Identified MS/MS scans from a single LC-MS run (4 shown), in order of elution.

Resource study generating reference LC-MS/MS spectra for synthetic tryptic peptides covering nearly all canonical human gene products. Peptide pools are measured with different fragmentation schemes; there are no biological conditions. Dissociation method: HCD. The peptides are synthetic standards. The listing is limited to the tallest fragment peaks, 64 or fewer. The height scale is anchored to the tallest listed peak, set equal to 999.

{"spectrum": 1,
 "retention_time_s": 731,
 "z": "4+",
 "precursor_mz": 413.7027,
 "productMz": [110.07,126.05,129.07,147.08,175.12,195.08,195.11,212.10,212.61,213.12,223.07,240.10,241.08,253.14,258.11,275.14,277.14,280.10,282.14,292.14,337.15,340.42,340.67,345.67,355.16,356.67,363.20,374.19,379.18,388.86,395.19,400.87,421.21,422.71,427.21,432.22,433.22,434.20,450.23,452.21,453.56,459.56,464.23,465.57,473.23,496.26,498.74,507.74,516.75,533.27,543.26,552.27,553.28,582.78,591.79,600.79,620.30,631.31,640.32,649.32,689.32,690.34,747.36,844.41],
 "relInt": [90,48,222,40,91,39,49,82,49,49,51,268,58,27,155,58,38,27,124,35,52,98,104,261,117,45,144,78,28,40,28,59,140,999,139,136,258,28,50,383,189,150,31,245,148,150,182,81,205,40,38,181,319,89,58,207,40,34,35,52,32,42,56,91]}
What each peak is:
- 110.07: immonium H
- 175.12: y1
- 195.11: int(PP)
- 240.10: b2-H2O
- 241.08: b2-NH3
- 258.11: b2
- 277.14: y5²⁺
- 282.14: y8³⁺
- 292.14: int(PGH)
- 337.15: b3-H2O
- 345.67: y6²⁺
- 355.16: b3
- 363.20: int(PPPA)
- 374.19: y7²⁺
- 400.87: y12³⁺
- 422.71: y8²⁺
- 433.22: y13³⁺
- 434.20: b4-H2O
- 450.23: int(PPPAS)
- 452.21: b4
- 464.23: y9-H2O²⁺
- 465.57: y14³⁺
- 473.23: y9²⁺
- 496.26: y4
- 507.74: y10-H2O²⁺
- 516.75: y10²⁺
- 543.26: y11-H2O²⁺
- 552.27: y11²⁺
- 553.28: y5
- 591.79: y12-H2O²⁺
- 600.79: y12²⁺
- 620.30: b6
- 640.32: y13-H2O²⁺
- 649.32: y13²⁺
- 689.32: b7-H2O
- 690.34: y6
- 747.36: y7
- 844.41: y8
Proposed peptides:
#1 EQPPPASTPGHGPSHR | 0.99
Mods: none | Cleavages seen: 12 of 15 | Residues whose order the peaks leave open: E1-Q2, P13-H15

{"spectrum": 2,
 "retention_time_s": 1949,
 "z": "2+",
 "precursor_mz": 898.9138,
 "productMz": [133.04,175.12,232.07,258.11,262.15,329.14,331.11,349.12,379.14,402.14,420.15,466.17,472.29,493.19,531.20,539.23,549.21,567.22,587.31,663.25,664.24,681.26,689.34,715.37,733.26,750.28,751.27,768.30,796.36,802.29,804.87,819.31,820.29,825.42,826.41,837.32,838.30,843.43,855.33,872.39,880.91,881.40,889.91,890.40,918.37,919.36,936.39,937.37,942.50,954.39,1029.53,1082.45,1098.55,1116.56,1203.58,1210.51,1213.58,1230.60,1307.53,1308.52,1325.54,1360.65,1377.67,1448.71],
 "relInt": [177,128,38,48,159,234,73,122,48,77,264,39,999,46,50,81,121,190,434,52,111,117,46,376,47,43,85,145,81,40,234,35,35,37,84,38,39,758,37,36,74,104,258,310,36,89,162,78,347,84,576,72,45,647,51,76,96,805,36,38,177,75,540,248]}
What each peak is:
- 133.04: immonium C(cam)
- 175.12: y1
- 232.07: int(C(cam)A)
- 262.15: y2
- 331.11: b3-H2O
- 349.12: b3
- 379.14: int(C(cam)AF)
- 402.14: b4-H2O
- 420.15: b4
- 466.17: int(SC(cam)AF)
- 472.29: y4
- 493.19: int(C(cam)AFN)
- 539.23: a5
- 549.21: b5-H2O
- 567.22: b5
- 587.31: y5
- 663.25: b6-H2O
- 664.24: b6-NH3
- 681.26: b6
- 689.34: y12²⁺
- 715.37: y6
- 750.28: b7-H2O
- 751.27: b7-NH3
- 768.30: b7
- 796.36: y14-NH3²⁺
- 804.87: y14²⁺
- 825.42: y7-H2O
- 826.41: y7-NH3
- 837.32: b8-H2O
- 838.30: b8-NH3
- 843.43: y7
- 855.33: b8
- 889.91: p-H2O²⁺
- 890.40: p-NH3²⁺
- 936.39: b9-H2O
- 937.37: b9-NH3
- 942.50: y8
- 954.39: b9
- 1029.53: y9
- 1082.45: b10
- 1098.55: y10-H2O
- 1116.56: y10
- 1210.51: b11
- 1213.58: y11-NH3
- 1230.60: y11
- 1307.53: b12-H2O
- 1308.52: b12-NH3
- 1325.54: b12
- 1360.65: y12-NH3
- 1377.67: y12
- 1448.71: y13
Proposed peptides:
#1 TSC(cam)AFNSSVQQDPLSR | 0.99
Mods: carbamidomethylation on C3 | Cleavages seen: 13 of 15 | Residues whose order the peaks leave open: T1-S2, P13-L14

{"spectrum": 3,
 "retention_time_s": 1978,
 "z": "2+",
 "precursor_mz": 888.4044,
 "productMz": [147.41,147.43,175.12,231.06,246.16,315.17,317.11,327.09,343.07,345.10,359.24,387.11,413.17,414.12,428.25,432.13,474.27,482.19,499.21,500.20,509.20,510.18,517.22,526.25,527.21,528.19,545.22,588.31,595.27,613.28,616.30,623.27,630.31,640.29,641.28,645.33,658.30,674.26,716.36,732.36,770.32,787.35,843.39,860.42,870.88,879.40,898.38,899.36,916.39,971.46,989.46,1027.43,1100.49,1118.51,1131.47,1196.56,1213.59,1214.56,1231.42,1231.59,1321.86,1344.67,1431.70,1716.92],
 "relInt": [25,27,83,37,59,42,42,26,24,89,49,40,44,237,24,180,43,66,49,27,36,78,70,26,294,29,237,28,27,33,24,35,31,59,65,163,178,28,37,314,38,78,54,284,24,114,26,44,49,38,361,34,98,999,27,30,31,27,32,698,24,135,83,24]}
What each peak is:
- 175.12: y1
- 231.06: b2
- 246.16: y2
- 315.17: int(NSL)
- 317.11: a3
- 327.09: b3-H2O
- 345.10: b3
- 359.24: y3
- 414.12: b4-H2O
- 428.25: int(NSLI)
- 432.13: b4
- 474.27: y4
- 517.22: a5
- 527.21: b5-H2O
- 528.19: b5-NH3
- 545.22: b5
- 588.31: y5
- 616.30: y11²⁺
- 630.31: a6
- 640.29: b6-H2O
- 641.28: b6-NH3
- 645.33: y6
- 658.30: b6
- 716.36: y13²⁺
- 732.36: y7
- 770.32: b7-NH3
- 787.35: b7
- 843.39: y8-NH3
- 860.42: y8
- 879.40: p-H2O²⁺
- 898.38: b8-H2O
- 899.36: b8-NH3
- 916.39: b8
- 971.46: y9-H2O
- 989.46: y9
- 1027.43: b9-NH3
- 1100.49: y10-H2O
- 1118.51: y10
- 1131.47: b10
- 1214.56: y11-NH3
- 1231.59: y11
- 1344.67: y12
- 1431.70: y13
Proposed peptides:
#1 DDNSLIEEQSGNDLAR | 0.99
Mods: none | Cleavages seen: 14 of 15 | Residues whose order the peaks leave open: none

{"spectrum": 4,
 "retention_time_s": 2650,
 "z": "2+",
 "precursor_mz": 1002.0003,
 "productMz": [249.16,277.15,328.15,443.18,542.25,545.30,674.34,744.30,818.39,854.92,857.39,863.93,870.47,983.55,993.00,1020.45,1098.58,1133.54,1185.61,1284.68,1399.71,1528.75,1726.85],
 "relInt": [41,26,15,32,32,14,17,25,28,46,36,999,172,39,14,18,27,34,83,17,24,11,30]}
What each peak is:
- 249.16: a2
- 277.15: b2
- 328.15: int(PTE)
- 443.18: int(PTED)
- 542.25: int(PTEDV)
- 545.30: y4
- 674.34: y5
- 818.39: b7
- 854.92: y15-H2O²⁺
- 863.93: y15²⁺
- 870.47: y7
- 983.55: y8
- 993.00: p-H2O²⁺
- 1020.45: b9
- 1098.58: y9
- 1133.54: b10
- 1185.61: y10
- 1284.68: y11
- 1399.71: y12
- 1528.75: y13
- 1726.85: y15
Proposed peptides:
#1 YIPTEDVSDLPVEEQLR | 0.99
Mods: none | Cleavages seen: 10 of 16 | Residues whose order the peaks leave open: Y1-I2, P3-T4, P11-V12, E14-R17